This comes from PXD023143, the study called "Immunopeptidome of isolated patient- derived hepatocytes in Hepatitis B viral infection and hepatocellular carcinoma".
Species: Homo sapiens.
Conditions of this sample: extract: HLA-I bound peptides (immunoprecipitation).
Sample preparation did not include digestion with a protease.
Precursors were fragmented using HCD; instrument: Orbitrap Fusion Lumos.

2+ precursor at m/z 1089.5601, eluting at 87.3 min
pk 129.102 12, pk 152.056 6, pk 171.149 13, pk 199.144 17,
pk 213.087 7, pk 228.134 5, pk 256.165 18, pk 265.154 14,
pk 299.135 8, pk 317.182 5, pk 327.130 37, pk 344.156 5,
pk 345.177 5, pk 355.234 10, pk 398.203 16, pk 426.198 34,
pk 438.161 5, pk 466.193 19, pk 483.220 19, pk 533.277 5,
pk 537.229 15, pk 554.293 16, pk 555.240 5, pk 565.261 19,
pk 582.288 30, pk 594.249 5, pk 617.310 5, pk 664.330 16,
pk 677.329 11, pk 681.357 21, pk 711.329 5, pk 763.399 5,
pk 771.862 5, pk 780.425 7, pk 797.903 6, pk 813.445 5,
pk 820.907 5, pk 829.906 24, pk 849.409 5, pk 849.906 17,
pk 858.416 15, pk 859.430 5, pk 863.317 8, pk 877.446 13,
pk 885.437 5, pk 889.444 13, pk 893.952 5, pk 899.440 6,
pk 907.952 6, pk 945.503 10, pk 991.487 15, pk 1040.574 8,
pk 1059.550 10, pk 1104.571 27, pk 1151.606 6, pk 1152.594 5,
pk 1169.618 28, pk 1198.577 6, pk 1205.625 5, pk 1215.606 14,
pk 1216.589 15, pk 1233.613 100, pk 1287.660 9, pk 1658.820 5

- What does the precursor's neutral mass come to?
  Result 2177.106 Da; calc: (m/z − 1.00728) × 2.

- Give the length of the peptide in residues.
  Residue count: 21.

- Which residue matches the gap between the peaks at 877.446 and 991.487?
  Taking the difference yields 114.041, in agreement with asparagine (N), residue mass 114.043.

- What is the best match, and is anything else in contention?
  SSGLKGM(ox)SLNLEPDNVGVVVF
Assignment confidence: 0.99

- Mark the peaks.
  265.154 -> y2, 945.503 -> y9, 345.177 -> b4, 677.329 -> b7, 877.446 -> b9, 991.487 -> b10, 1104.571 -> b11, 1233.613 -> b12, 617.310 -> b12^2, 829.906 -> b16^2, 858.416 -> b17^2, 907.952 -> b18^2, 1169.618 -> y11-18, 813.445 -> b9-64, 859.430 -> b9-18, 1040.574 -> b11-64, 1215.606 -> b12-18, 1216.589 -> b12-17, 771.862 -> b15-17^2, 820.907 -> b16-18^2, 849.409 -> b17-18^2, 849.906 -> b17-17^2, 899.440 -> b18-17^2, 317.182 -> a4, 1205.625 -> a12, 171.149 -> int(VV-28), 199.144 -> int(VV), 213.087 -> int(PD), 228.134 -> int(LN), 256.165 -> int(VGV), 327.130 -> int(PDN), 355.234 -> int(VGVV), 426.198 -> int(PDNV), 483.220 -> int(PDNVG), 582.288 -> int(PDNVGV)

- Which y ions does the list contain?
  y2 and y9.

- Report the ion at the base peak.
  The ion at m/z 1233.613 is b12, corresponding to the first 12 residues (SSGLKGMSLNLE), charge 1+.

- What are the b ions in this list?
  b4, b7, b9, b10, b11, b12, b16, b17 and b18.

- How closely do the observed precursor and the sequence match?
  Error in ppm: +0.8 (calculated m/z 1089.5592).